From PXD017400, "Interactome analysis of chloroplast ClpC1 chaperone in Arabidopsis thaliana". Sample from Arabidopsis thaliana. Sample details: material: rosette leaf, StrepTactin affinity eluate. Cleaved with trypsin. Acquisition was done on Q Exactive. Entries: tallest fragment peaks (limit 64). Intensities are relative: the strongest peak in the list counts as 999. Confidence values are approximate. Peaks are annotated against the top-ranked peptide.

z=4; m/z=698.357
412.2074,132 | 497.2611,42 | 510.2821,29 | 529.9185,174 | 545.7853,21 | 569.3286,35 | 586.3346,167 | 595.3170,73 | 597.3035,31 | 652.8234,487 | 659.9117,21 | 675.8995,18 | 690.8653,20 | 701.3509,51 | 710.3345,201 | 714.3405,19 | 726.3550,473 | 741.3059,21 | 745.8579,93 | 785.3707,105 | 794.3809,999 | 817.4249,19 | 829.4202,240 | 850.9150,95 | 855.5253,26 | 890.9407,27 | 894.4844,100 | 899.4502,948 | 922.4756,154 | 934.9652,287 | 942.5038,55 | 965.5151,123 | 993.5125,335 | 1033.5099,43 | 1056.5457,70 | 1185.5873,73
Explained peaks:
* 412.2074 = b8++
* 497.2611 = b10++
* 510.2821 = b5
* 529.9185 = y16+++
* 545.7853 = b11++
* 597.3035 = b6
* 652.8234 = y13++
* 710.3345 = y14++
* 726.3550 = b7
* 745.8579 = y15++
* 785.3707 = y16-H2O++
* 794.3809 = y16++
* 850.9150 = y17++
* 890.9407 = y18-NH3++
* 894.4844 = a9
* 899.4502 = y18++
* 922.4756 = b9
* 934.9652 = y19++
* 965.5151 = a10
* 993.5125 = b10
* 1033.5099 = y11
Proposed sequence: NRPAASEPVAPLPAN(+0.98)DRVGYGGPPSGSR (confidence 0.99)
Modifications: deamidation on N15 | Explained intensity: 84% | Cleavages seen: 12 of 27 | Precursor neutral mass: 2789.399 Da